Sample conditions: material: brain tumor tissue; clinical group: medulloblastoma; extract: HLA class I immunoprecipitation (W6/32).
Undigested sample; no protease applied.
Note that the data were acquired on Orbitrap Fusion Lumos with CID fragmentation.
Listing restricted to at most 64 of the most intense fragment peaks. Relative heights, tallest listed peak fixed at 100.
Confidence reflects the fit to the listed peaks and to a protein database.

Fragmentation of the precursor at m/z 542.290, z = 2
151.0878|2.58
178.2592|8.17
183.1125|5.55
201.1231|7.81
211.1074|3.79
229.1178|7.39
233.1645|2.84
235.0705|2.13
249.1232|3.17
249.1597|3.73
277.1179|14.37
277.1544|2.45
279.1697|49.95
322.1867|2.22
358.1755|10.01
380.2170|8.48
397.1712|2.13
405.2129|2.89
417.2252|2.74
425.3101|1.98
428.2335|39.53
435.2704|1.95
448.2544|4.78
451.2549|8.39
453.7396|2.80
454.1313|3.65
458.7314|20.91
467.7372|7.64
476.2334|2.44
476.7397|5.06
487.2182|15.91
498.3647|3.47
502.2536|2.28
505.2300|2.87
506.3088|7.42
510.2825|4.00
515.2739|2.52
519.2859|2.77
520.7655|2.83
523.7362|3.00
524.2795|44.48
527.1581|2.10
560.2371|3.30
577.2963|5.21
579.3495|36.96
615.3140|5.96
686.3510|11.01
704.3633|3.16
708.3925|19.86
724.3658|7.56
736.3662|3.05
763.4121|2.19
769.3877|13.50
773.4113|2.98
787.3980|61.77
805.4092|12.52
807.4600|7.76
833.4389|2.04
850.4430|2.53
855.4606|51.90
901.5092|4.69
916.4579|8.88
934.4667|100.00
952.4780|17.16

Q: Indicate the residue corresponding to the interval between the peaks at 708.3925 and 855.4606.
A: The step is 147.0681; phenylalanine (F) has residue mass 147.0684 and matches it.

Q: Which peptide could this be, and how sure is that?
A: EVFEKATFI
P(correct): 99%

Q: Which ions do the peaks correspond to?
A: b8-H2O (934.4667); b7-H2O (787.3980); y7 (855.4606); y2 (279.1697); y7^2+ (428.2335); y5 (579.3495); y6 (708.3925); b8 (952.4780); b4-H2O (487.2182); internal FE (277.1179); b7 (805.4092); b6-H2O (686.3510); b3-H2O (358.1755); y3 (380.2170); y4 (451.2549); a2 (201.1231); b8-H2O^2+ (467.7372); b2 (229.1178); b5-H2O (615.3140); b8^2+ (476.7397); internal KATF (448.2544); b2-H2O (211.1074); internal TF (249.1232); b6 (704.3633); internal FEK (405.2129); b4 (505.2300)

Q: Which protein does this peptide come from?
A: Nucleolin (NCL, P19338), residues 504 to 512.

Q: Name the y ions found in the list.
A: y2, y3, y4, y5, y6 and y7.

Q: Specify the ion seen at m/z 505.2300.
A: The signal at m/z 505.2300 corresponds to b4, namely the first 4 residues (EVFE), charge 1+.